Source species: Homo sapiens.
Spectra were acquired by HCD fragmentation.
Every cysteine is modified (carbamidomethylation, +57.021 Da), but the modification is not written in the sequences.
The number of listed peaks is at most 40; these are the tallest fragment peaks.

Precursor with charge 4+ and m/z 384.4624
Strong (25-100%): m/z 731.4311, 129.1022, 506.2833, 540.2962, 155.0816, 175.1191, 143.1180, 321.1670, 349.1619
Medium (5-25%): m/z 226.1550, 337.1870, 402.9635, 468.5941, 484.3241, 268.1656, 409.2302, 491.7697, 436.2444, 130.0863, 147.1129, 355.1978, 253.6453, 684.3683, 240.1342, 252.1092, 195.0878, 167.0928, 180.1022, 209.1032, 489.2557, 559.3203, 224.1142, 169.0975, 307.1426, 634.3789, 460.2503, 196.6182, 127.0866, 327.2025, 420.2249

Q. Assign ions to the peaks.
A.
* 175.1191 = y1 +R
* 409.2302 = y3 +PH
* 506.2833 = y4 +P
* 253.6453 = y4++
* 634.3789 = y5 +K
* 731.4311 = y6 +P
* 491.7697 = y9++ +GGH
* 540.2962 = y10++ +P
* 155.0816 = b2 +PG
* 268.1656 = b3 +L
* 355.1978 = b4 +S
* 489.2557 = y4-NH3
* 337.1870 = b4-H2O
* 127.0866 = a2
* 327.2025 = a4
* 167.0928 = internal GH-CO
* 195.0878 = internal GH
* 226.1550 = internal PK
* 252.1092 = internal GGH
* 349.1619 = internal PGGH

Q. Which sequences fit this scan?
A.
  PGLSTPGGHPKPPHR 0.99

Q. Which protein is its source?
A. Splicing factor, proline- and glutamine-rich (SFPQ, P23246), residues 222 to 236.

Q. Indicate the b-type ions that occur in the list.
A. b2, b3 and b4.